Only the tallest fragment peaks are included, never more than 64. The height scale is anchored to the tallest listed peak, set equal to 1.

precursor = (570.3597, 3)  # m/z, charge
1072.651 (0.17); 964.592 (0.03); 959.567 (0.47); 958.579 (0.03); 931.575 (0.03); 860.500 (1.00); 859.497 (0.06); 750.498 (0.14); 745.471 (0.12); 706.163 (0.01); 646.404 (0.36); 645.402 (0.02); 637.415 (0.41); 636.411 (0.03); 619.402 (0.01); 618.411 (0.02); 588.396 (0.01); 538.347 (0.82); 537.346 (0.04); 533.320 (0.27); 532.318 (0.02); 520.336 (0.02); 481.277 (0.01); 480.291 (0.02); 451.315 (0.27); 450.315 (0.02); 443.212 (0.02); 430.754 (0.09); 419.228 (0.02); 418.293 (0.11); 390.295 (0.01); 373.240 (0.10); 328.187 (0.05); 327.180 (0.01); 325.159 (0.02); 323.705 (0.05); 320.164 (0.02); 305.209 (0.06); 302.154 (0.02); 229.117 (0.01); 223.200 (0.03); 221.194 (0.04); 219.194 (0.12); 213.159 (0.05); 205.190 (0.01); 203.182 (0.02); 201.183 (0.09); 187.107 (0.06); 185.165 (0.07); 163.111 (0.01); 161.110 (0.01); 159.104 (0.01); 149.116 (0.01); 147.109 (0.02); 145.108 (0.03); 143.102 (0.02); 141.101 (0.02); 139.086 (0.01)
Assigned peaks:
451.32	y1 +K[iTRAQ8plex]
538.35	y2 +S
637.42	y3 +V
750.50	y4 +L
964.59	y6 +DV
418.29	b1 +[iTRAQ8plex]-L
533.32	b2 +D
646.40	b3 +L
745.47	b4 +V
860.50	b5 +D
959.57	b6 +V
1072.65	b7 +L
520.34	y2-18
619.40	y3-18
390.30	a1
618.41	a3
931.58	a6
185.17	int(LV-28)
187.11	int(VS)
213.16	int(LV)
229.12	int(DL)
328.19	int(DLV)
443.21	int(DLVD)
305.21	cleaved tag
Peptide call: [iTRAQ8plex]-LDLVDVLVSK[iTRAQ8plex] - 0.99
Molecular formula: C64[13C]14H137N17[15N]2O22
Theoretical neutral mass: 1708.0596 Da
Cleavages seen: 9 of 9
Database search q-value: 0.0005
Species: Phaeodactylum tricornutum
Observed mass: 1708.057 Da
Residues whose order the peaks leave open: none

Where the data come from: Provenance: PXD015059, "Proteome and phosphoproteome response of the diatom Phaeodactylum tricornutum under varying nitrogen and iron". The biological material was derived from Phaeodactylum tricornutum. Sample conditions: material: cells. Proteolysis was carried out with trypsin. What were the spectra measured on? LTQ Orbitrap Velos.